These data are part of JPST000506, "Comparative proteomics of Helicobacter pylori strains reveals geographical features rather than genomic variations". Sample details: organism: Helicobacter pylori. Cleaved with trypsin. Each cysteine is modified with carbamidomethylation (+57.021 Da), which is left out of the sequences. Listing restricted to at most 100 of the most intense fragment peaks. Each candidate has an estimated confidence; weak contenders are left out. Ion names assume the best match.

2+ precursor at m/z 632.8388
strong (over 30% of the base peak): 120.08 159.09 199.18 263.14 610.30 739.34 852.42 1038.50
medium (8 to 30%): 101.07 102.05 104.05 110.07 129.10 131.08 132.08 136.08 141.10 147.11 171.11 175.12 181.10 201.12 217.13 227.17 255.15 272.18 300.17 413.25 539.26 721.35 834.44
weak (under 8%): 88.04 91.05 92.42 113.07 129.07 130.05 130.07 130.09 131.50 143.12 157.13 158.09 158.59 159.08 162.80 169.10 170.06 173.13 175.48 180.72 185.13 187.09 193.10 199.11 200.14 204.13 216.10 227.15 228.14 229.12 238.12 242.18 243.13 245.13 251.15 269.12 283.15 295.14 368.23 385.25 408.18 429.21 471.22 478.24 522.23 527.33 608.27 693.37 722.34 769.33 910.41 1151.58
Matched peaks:
  175.12 y1 +R
  539.26 y4 +NSY
  610.30 y5 +A
  739.34 y6 +E
  852.42 y7 +L
  1038.50 y8 +W
  1151.58 y9 +L
  227.17 b2 +LL
  413.25 b3 +W
  158.09 y1-NH3
  408.18 y3-NH3
  522.23 y4-NH3
  199.18 a2
  243.13 LE internal
  429.21 WLE internal
  102.05 imm(E)
  136.08 imm(Y)
  159.09 imm(W)
Best candidate: LLWLEANSYR
Estimated probability: 99%
Elemental formula: C59H89N15O16 | Precursor mass error: +1.5 ppm | Backbone bonds with an ion: 7 of 9 | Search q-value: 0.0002 | Measured neutral mass: 1263.663 Da